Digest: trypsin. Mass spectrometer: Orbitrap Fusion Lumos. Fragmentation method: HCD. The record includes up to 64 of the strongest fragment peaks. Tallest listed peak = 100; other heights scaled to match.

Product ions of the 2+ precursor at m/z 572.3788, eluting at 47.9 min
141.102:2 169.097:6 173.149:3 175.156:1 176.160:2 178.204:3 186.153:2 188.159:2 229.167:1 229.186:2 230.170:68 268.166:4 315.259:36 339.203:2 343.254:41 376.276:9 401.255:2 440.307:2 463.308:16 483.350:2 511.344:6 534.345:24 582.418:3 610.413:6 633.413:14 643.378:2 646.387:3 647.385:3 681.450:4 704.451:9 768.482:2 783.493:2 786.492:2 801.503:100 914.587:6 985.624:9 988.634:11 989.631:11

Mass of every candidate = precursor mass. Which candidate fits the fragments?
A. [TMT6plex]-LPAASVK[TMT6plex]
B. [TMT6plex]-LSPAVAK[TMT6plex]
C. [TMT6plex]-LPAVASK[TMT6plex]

[TMT6plex]-LPAVASK[TMT6plex], candidate C.

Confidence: almost certain, 99%
Peak annotations: 141.10: internal-PA-CO | 169.10: internal-PA | 230.17: tag ion | 268.17: internal-PAV | 315.26: a1 | 339.20: internal-PAVA | 343.25: b1 | 376.28: y1 | 401.26: y6²⁺ | 440.31: b2 | 463.31: y2 | 483.35: a3 | 511.34: b3 | 534.35: y3 | 582.42: a4 | 610.41: b4 | 633.41: y4 | 681.45: b5 | 704.45: y5 | 768.48: b6 | 783.49: y6-H2O | 801.50: y6